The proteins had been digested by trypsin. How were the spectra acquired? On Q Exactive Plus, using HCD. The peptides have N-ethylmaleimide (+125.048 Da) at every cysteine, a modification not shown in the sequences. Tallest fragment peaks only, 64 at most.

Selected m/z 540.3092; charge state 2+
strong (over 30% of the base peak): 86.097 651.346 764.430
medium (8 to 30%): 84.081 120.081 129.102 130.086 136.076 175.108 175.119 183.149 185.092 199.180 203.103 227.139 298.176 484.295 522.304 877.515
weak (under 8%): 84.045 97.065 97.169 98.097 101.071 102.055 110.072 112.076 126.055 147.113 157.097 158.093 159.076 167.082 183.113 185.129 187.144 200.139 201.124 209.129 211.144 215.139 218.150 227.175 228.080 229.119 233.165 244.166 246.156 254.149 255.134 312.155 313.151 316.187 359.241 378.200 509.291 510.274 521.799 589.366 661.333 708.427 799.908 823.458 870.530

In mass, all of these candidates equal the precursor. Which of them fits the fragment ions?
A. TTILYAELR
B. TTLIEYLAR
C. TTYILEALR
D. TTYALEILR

Answer: B

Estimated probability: 99%
What each peak is:
ion	m/z
immonium L/I	86.097
y5	651.346
y6	764.430
y7	877.515
b3-H2O	298.176
b2	203.103
a2	175.108
int. LI-CO	199.180
b2-H2O	185.092
immonium Y	136.076
y4	522.304
y1	175.119
immonium E-H2O	84.045
immonium E	102.055
int. TL	215.139
int. LI	227.175
int. TL-CO	187.144
b3	316.187
y3	359.241
y2	246.156
int. LA	185.129
y1-NH3	158.093